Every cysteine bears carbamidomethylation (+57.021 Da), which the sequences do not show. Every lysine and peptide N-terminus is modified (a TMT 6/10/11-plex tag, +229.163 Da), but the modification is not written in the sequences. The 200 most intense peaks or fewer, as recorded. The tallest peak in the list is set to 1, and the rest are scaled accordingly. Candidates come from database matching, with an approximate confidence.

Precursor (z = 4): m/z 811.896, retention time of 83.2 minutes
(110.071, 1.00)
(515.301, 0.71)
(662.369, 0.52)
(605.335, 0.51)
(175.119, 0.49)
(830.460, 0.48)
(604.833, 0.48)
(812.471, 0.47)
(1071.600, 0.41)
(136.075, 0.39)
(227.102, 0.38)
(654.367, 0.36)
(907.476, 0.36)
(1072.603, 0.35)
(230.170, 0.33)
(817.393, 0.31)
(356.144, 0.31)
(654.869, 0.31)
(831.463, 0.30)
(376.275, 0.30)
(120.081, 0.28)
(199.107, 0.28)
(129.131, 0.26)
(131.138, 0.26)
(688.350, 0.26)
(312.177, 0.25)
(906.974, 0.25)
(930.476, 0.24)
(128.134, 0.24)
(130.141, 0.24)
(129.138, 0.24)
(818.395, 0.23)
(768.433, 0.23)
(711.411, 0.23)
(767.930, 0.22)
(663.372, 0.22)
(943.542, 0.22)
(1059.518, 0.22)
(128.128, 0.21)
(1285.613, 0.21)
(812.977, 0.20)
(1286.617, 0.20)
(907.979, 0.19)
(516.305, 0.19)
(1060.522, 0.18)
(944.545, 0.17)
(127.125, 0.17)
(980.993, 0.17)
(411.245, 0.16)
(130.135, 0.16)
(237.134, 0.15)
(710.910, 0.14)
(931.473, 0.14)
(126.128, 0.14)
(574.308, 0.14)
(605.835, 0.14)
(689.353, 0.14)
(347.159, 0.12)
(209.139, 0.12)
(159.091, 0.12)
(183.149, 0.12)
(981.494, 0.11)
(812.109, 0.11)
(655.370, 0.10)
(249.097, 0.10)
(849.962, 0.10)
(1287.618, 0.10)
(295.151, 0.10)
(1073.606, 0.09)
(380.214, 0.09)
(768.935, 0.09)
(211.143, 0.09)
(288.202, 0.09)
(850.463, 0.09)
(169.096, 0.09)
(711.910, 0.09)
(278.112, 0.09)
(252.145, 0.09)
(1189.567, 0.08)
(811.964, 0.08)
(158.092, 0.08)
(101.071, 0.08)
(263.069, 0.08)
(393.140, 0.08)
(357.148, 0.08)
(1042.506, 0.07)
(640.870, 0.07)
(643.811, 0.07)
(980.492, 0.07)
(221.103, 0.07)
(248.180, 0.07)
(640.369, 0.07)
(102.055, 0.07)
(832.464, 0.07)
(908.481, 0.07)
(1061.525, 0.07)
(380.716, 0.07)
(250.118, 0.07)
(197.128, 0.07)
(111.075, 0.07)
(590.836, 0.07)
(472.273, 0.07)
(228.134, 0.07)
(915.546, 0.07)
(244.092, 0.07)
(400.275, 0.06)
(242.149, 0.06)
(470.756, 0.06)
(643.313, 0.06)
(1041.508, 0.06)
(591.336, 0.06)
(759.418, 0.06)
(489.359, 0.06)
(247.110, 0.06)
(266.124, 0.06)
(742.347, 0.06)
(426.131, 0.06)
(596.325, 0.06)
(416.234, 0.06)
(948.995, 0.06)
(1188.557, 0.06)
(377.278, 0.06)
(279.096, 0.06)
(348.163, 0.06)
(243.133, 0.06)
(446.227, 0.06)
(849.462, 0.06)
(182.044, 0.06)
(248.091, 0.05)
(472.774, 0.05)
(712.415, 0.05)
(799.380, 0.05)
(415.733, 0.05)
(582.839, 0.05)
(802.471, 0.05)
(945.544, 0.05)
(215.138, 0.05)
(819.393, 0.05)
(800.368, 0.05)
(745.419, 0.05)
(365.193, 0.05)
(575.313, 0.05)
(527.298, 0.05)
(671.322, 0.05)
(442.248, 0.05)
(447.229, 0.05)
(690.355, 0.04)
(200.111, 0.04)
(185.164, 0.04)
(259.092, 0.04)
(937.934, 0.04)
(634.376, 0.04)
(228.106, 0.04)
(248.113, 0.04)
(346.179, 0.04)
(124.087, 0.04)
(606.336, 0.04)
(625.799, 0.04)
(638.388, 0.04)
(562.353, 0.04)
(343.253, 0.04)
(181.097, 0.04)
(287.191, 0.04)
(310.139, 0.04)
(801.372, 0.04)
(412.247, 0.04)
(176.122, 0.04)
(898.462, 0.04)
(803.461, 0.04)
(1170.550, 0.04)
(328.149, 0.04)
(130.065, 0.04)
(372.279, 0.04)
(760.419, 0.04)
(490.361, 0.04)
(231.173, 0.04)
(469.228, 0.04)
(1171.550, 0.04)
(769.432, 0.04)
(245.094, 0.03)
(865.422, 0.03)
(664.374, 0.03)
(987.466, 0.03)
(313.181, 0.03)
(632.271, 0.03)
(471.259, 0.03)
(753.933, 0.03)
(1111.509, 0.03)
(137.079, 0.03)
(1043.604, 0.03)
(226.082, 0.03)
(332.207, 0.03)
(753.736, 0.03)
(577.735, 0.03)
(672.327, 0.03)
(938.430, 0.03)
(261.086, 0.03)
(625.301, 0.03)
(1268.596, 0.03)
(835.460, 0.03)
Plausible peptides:
1. GLDFPAIQHVINYDM[Oxidation]PEEIENYVHR, probability 90%
Elemental formula: C143[13C]4H219N36[15N]O44S
Backbone bonds with an ion: 24 of 24
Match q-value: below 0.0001
Protein match: Probable ATP-dependent RNA helicase DDX41 (Ddx41, Q91VN6)
Position in protein: 495-519
Organism: Mus musculus
Ions assigned: [(101.071, "imm Q"), (102.055, "imm E"), (110.071, "imm H"), (111.075, "imm H M+1"), (120.081, "imm F"), (126.128, "tag reporter"), (127.125, "tag reporter"), (128.128, "tag reporter"), (128.134, "tag reporter"), (129.131, "tag reporter"), (129.138, "tag reporter"), (130.135, "tag reporter"), (130.141, "tag reporter"), (131.138, "tag reporter"), (136.075, "imm Y"), (137.079, "imm Y M+1"), (158.092, "y1-NH3"), (169.096, "int. PA"), (175.119, "y1"), (176.122, "y1 M+1"), (199.107, "int. PE-CO"), (200.111, "int. PE-CO M+1"), (209.139, "int. HV-CO"), (215.138, "int. EI-CO"), (226.082, "int. EN-H2O"), (227.102, "int. PE"), (228.106, "int. PE M+1"), (228.134, "int. IN"), (230.170, "intact tag"), (231.173, "intact tag M+1"), (237.134, "int. HV"), (242.149, "int. IQ"), (243.133, "int. EI"), (244.092, "int. EN"), (245.094, "int. M[Oxidation]P"), (250.118, "int. NY-CO"), (259.092, "int. EE"), (263.069, "int. DM[Oxidation]"), (266.124, "int. QH"), (278.112, "int. NY"), (279.096, "int. YD"), (287.191, "b1"), (295.151, "y2-NH3"), (312.177, "y2"), (313.181, "y2 M+1"), (356.144, "int. PEE"), (357.148, "int. PEE M+1"), (365.193, "int. QHV"), (372.279, "a2"), (393.140, "int. NYD"), (400.275, "b2"), (411.245, "y3"), (412.247, "y3 M+1"), (426.131, "int. YDM[Oxidation]"), (469.228, "int. PEEI"), (515.301, "b3"), (516.305, "b3 M+1"), (574.308, "y4"), (575.313, "y4 M+1"), (596.325, "b9-NH3^2"), (604.833, "b9^2"), (605.335, "b9^2 M+1"), (605.835, "b9^2 M+2"), (606.336, "b9^2 M+3"), (634.376, "a4"), (643.313, "y10^2"), (643.811, "y10^2 M+1"), (654.367, "b10^2"), (654.869, "b10^2 M+1"), (655.370, "b10^2 M+2"), (662.369, "b4"), (663.372, "b4 M+1"), (664.374, "b4 M+2"), (671.322, "y5-NH3"), (672.327, "y5-NH3 M+1"), (688.350, "y5"), (689.353, "y5 M+1"), (690.355, "y5 M+2"), (710.910, "b11^2"), (711.411, "b11^2 M+1"), (711.910, "b11^2 M+2"), (712.415, "b11^2 M+3"), (759.418, "b5"), (760.419, "b5 M+1"), (767.930, "b12^2"), (768.433, "b12^2 M+1"), (768.935, "b12^2 M+2"), (769.432, "b12^2 M+3"), (799.380, "y6-H2O"), (800.368, "y6-NH3"), (801.372, "y6-NH3 M+1"), (817.393, "y6"), (818.395, "y6 M+1"), (819.393, "y6 M+2"), (830.460, "b6"), (831.463, "b6 M+1"), (832.464, "b6 M+2"), (849.462, "b13^2"), (849.962, "b13^2 M+1"), (850.463, "b13^2 M+2"), (898.462, "b14-NH3^2"), (906.974, "b14^2"), (907.476, "b14^2 M+1"), (907.979, "b14^2 M+2"), (908.481, "b14^2 M+3"), (915.546, "a7"), (930.476, "y7"), (931.473, "y7 M+1"), (943.542, "b7"), (944.545, "b7 M+1"), (945.544, "b7 M+2"), (980.492, "b15^2"), (1041.508, "y8-H2O"), (1042.506, "y8-H2O M+1"), (1043.604, "a8"), (1059.518, "y8"), (1060.522, "y8 M+1"), (1061.525, "y8 M+2"), (1071.600, "b8"), (1072.603, "b8 M+1"), (1073.606, "b8 M+2"), (1170.550, "y9-H2O"), (1171.550, "y9-H2O M+1"), (1188.557, "y9"), (1189.567, "y9 M+1"), (1268.596, "y10-NH3"), (1285.613, "y10"), (1286.617, "y10 M+1"), (1287.618, "y10 M+2")]

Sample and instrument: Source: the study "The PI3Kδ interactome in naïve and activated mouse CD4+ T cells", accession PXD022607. Sample organism: Mus musculus. Conditions of this sample: material: CD4+ T cell blasts; extract: streptavidin affinity purification; mixed: p110δ-AviTag vs control pull-down, unstimulated vs TCR-stimulated. Protein cleavage by trypsin. Peptides were fragmented with HCD and the spectra were recorded on Q Exactive Plus.